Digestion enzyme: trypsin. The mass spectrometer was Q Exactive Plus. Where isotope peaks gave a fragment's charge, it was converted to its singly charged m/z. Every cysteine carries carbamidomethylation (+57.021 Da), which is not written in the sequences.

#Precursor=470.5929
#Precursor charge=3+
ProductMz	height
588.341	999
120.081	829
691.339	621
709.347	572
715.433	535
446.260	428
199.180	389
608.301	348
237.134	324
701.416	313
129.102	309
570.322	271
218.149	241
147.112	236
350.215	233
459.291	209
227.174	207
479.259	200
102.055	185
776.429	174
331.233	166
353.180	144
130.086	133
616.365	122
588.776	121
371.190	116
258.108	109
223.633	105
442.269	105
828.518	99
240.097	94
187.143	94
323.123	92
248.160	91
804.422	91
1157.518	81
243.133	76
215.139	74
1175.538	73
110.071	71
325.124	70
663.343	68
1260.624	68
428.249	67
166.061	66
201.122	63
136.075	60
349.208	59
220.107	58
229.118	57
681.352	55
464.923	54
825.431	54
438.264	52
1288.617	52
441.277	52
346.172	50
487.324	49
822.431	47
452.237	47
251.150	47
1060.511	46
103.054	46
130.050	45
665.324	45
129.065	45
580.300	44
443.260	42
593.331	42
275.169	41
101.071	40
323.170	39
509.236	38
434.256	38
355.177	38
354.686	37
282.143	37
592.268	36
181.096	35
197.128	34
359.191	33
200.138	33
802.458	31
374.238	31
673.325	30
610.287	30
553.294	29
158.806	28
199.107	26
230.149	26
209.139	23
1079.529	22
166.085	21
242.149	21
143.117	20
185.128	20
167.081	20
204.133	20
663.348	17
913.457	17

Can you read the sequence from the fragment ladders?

The precursor has m/z 470.5929 and charge 3+, which gives a neutral mass of 1408.757 Da.

Reading from the C-terminal end, the y series starts at water plus a proton (19.018):
y1 147.112: +128.094 = K
y2 218.149: +71.037 = A
y3 331.233: +113.084 = L/I
y4 459.291: +128.058 = Q
y6 701.416: +242.125 = tentatively E + L/I, or K + N, order unknown
y7 802.458: +101.042 = T
From the last y ion to the whole peptide (MH+): 607.31 = a gap that this step does not resolve

Stepping through the b ions from the N-terminus, beginning from a proton (1.007):
b2 237.134: +236.127 = tentatively H + V, order unknown
b3 350.215: +113.081 = L/I
b4 479.259: +129.044 = E
b5 608.301: +129.042 = E
b6 709.347: +101.046 = T
b7 822.431: +113.084 = L/I
b9 1079.529: +257.098 = tentatively A + W, or C(+57.02) + P, or E + Q, order unknown
What is left from the last b ion to MH+ less water: 312.22 = a gap that this step does not resolve

Given the precursor mass, the b ion at 822.431 and the y ion at 459.291 break bonds that are 129.05 apart: E

So far the sequence reads (236.127 Da)LEETLEQLAK, with masses in place of the unread parts. I and L are not distinguished.

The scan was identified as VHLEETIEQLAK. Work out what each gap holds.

236.127 Da is VH, whose residues add up to 236.127.
Calculated mass 1408.756 Da; observed 1408.757 Da.

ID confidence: confident, 99%
Annotated peaks: {"immonium Q": 101.071, "immonium E": 102.055, "immonium H": 110.071, "y1-H2O": 129.102, "y1-NH3": 130.086, "y1": 147.112, "int(LA)": 185.128, "int(TI-CO)": 187.143, "int(TI-H2O)": 197.128, "y2-H2O": 200.138, "y2-NH3": 201.122, "a2": 209.139, "int(TI)": 215.139, "y2": 218.149, "y4 2+": 230.149, "b2": 237.134, "int(EQ-H2O)": 240.097, "int(QL)": 242.149, "int(LE)": 243.133, "int(HL)": 251.150, "int(EQ)": 258.108, "y3": 331.233, "b6-H2O 2+": 346.172, "b3": 350.215, "int(IEQ-H2O)": 353.180, "b6 2+": 355.177, "int(IEQ)": 371.190, "y4-H2O": 441.277, "y4-NH3": 442.269, "y4": 459.291, "b4": 479.259, "int(HLEE)": 509.236, "y5-H2O": 570.322, "b5": 608.301, "a6": 681.352, "b6-H2O": 691.339, "y6": 701.416, "b6": 709.347, "y7": 802.458, "b7-H2O": 804.422, "b7": 822.431, "b9": 1079.529}